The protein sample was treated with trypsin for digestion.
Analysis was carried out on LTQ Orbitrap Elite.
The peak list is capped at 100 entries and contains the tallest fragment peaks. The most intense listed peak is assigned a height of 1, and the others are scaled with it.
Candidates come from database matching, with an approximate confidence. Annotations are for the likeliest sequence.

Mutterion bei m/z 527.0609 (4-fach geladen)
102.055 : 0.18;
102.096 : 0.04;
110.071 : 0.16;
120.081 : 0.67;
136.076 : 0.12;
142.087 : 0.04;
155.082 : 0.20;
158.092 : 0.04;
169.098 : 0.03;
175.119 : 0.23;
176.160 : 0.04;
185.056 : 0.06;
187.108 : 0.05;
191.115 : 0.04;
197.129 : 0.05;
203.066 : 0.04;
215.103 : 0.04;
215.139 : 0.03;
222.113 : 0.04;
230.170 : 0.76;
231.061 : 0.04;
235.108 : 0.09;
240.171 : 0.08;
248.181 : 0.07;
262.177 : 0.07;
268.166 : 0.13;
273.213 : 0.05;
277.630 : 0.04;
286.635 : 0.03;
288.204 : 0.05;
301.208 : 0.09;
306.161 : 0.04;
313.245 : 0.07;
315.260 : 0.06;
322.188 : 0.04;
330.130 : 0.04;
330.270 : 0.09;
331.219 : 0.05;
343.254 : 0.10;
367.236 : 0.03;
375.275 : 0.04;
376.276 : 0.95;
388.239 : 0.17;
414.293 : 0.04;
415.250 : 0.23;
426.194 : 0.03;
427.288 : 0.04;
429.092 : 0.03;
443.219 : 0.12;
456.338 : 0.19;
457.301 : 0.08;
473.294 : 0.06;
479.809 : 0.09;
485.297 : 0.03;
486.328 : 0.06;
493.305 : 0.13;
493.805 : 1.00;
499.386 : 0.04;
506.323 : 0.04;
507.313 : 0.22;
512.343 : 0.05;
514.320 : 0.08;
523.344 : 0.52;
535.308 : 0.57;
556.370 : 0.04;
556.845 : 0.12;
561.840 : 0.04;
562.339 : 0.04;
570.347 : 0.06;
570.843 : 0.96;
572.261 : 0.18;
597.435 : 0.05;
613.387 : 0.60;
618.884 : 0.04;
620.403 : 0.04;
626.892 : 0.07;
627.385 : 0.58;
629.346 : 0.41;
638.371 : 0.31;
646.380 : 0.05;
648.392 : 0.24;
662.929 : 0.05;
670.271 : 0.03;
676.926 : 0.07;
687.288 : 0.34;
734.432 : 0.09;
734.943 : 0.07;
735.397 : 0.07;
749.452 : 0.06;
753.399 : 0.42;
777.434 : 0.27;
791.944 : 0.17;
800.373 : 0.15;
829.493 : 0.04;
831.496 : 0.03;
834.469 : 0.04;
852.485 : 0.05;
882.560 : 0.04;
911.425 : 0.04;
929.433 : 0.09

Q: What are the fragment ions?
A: b5^2 (493.805) | b7^2 (570.843) | y1 (376.276) | tag ion (230.170) | F immonium (120.081) | b8^2 (627.385) | y2 (523.344) | y4 (753.399) | b4 (629.346) | y3 (638.371) | b2 (415.250) | internal PG (155.082) | b11^2 (791.944) | internal PGL (268.166) | b1 (301.208) | b10^2 (734.432) | b3 (514.320) | y2^2 (262.177) | internal DK[TMT6plex] (473.294) | internal DK[TMT6plex]P (570.347) | a3 (486.328) | a1 (273.213) | internal VD-28 (187.108) | internal K[TMT6plex]PG (512.343) | internal DD-28 (203.066) | internal DD (231.061) | internal VD (215.103) | y2-17 (506.323) | b7-18^2 M+1 (562.339) | b7-18^2 (561.840) | internal VDD (330.130) | b5-17^2 (485.297) | internal PGLV (367.236)

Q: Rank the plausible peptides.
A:
* [TMT6plex]-ANVDK[TMT6plex]PGLVDDFK[TMT6plex] [firm, 99%]